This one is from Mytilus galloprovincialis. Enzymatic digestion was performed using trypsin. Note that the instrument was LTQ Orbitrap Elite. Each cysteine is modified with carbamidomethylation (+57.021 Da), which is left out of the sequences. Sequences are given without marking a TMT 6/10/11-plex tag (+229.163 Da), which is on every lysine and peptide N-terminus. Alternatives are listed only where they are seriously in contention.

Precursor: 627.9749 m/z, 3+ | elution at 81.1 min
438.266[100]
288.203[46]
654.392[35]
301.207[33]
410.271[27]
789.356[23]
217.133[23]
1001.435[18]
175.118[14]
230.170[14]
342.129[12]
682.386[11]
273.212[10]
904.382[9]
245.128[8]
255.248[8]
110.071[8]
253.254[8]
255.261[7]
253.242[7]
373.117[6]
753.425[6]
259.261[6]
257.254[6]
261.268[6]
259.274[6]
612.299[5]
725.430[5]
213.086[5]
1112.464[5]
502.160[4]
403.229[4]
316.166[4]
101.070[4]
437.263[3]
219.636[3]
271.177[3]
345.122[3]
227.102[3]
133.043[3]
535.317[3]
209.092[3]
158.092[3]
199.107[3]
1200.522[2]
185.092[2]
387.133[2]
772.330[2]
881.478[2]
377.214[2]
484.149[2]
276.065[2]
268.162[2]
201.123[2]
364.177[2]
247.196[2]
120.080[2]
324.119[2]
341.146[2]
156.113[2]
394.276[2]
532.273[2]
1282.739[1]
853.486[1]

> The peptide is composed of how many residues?
Length: 14 residues.

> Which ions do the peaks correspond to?
101.070 [Q immonium], 110.071 [H immonium], 120.080 [F immonium], 133.043 [C(cam) immonium], 158.092 [y1-NH3], 175.118 [y1], 185.092 [internal-PD-CO], 199.107 [internal-PE-CO], 209.092 [internal-PE-H2O], 213.086 [internal-PD], 217.133 [internal-PF-CO], 219.636 [b2²⁺], 227.102 [internal-PE], 230.170 [tag ion], 245.128 [internal-PF], 268.162 [b3²⁺], 271.177 [y2-NH3], 273.212 [a1], 276.065 [internal-DC], 288.203 [y2], 301.207 [b1], 316.166 [internal-PFA], 324.119 [internal-PED-H2O], 341.146 [internal-QPD], 342.129 [internal-PED], 373.117 [internal-PDC], 377.214 [b5²⁺], 387.133 [internal-CPE], 403.229 [y3], 410.271 [a2], 438.266 [b2], 502.160 [internal-DCPE], 532.273 [y4], 535.317 [b3], 612.299 [y5-NH3], 654.392 [a4], 682.386 [b4], 725.430 [a5], 753.425 [b5], 772.330 [y6-NH3], 789.356 [y6], 853.486 [a6], 881.478 [b6], 904.382 [y7], 1001.435 [y8], 1112.464 [y9-NH3], 1200.522 [y10]

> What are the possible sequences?
AHPFAQPDCPEDLR - confident, 99%

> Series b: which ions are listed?
b1, b2, b3, b4, b5 and b6.